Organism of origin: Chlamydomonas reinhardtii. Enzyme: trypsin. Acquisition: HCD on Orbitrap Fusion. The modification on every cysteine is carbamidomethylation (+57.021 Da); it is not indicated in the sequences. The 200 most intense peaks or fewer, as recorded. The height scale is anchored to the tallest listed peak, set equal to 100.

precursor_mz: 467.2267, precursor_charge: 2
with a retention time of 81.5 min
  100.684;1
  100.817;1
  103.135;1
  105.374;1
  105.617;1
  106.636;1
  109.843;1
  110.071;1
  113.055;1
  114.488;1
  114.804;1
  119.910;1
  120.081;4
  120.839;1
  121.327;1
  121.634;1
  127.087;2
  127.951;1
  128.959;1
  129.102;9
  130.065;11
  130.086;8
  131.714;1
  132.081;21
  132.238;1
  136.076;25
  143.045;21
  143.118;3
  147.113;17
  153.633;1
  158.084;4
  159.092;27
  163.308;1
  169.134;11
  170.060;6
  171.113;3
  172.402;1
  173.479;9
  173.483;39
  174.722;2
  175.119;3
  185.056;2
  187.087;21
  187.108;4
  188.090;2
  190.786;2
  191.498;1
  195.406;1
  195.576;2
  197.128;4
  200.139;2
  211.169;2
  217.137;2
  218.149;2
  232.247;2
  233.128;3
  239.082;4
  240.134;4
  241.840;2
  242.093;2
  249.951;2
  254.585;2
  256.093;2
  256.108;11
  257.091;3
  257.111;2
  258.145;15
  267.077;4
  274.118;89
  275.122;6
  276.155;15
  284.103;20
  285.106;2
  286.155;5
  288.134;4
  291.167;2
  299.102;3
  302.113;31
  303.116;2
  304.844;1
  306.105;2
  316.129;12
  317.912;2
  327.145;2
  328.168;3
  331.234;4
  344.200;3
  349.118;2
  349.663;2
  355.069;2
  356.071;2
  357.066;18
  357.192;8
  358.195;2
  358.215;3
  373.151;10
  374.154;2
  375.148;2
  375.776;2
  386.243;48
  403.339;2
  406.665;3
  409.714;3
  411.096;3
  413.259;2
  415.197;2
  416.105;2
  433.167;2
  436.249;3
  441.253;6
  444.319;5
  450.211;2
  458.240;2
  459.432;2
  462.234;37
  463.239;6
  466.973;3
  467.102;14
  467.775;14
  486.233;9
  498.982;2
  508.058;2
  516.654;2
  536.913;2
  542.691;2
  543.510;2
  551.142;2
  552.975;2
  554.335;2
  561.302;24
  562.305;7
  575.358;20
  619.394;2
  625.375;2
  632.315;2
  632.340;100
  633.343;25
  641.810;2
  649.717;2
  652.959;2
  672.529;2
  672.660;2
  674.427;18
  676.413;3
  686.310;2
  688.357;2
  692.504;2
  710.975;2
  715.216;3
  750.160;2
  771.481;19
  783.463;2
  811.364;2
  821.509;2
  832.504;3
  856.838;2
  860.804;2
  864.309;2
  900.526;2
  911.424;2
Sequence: DWAVWEK [99%]
Mods: none
Monoisotopic mass: 932.4392 Da
Share of listed intensity explained: 47%
Bonds covered: 6 of 6
Fragment annotation:
632.340,y5
274.118,a2
462.234,y3
302.113,b2
159.092,immonium W
633.343,y5 M+1
561.302,y4
284.103,b2-H2O
147.113,y1
276.155,y2
258.145,y2-H2O
316.129,int(WE)
373.151,b3
486.233,int(AVWE)
129.102,y1-H2O
130.086,y1-NH3
357.192,int(WAV)
562.305,y4 M+1
275.122,a2 M+1
463.239,y3 M+1
286.155,int(VW)
288.134,int(WE-CO)
143.118,int(AV-CO)
171.113,int(AV)
409.714,y6++
358.195,int(WAV) M+1
303.116,b2 M+1
415.197,int(VWE)
374.154,b3 M+1
285.106,b2-H2O M+1
Another precursor seems to contribute: YPVMLLAK (2+, m/z 467.77): y2 218.149, y3 331.234, y4 444.319, y5 575.358, y6 674.427, y7 771.481